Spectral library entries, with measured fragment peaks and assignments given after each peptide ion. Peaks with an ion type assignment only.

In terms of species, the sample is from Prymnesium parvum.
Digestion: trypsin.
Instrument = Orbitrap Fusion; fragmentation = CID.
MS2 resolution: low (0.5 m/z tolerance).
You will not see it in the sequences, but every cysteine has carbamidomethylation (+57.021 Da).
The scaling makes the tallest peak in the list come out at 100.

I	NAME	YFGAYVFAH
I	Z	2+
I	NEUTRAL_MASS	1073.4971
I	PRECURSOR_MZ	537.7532
"283.29","49" "a2"
"311.25","29" "b2"
"368.27","7" "b3"
"374.31","7" "y3"
"411.31","6" "a4"
"439.25","13" "b4"
"473.34","11" "y4"
"528.91","9" "precursor-H2O 2+"
"574.35","2" "a5"
"602.36","7" "b5"
"636.38","25" "y5"
"701.43","5" "b6"
"707.45","5" "y6"
"764.42","100" "y7"
"911.46","4" "y8"
END
Confidence: very high, 99%